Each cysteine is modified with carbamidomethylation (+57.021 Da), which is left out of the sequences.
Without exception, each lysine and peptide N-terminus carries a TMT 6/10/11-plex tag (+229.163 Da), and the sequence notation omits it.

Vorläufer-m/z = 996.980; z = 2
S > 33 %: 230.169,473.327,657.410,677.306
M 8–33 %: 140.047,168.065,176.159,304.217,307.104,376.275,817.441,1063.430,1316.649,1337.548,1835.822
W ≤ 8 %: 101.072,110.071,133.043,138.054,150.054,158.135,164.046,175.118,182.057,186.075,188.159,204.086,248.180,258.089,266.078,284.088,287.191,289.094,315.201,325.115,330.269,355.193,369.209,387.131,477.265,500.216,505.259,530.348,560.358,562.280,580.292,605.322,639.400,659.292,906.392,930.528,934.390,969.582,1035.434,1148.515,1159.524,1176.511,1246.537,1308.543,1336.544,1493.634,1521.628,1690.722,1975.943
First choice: GW[+31.9898]GDPCELCPSPK
Confidence: good
Mods: dioxidation on W2
Formula: C80[13C]8H135N19[15N]2O27S2
Calculated mass: 1991.9487 Da
Backbone bonds with an ion: 11 of 12
From protein: Uncharacterized protein (NEMVEDRAFT_v1g212, A7SBZ1)
Taxon: Nematostella vectensis
Residues the ladder does not order: P5-C6
Matched peaks: immonium C(cam) 133.043; whole tag 230.169; internal PC 258.089; b1 287.191; y1 376.275; internal PCE 387.131; y2 473.327; a2 477.265; internal PCEL 500.216; b2 505.259; y3 560.358; b3 562.280; y4-H2O 639.400; y4 657.410; b4-H2O 659.292; b4 677.306; y5 817.441; a6 906.392; y6 930.528; b6 934.390; a7 1035.434; b7 1063.430; a8 1148.515; b8 1176.511; a9 1308.543; y9 1316.649; b9 1336.544

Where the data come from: The material is from Nematostella vectensis. The sample: material: decellularized mesoglea (extracellular matrix). The digestion used trypsin. The mass spectrometer was Q Exactive.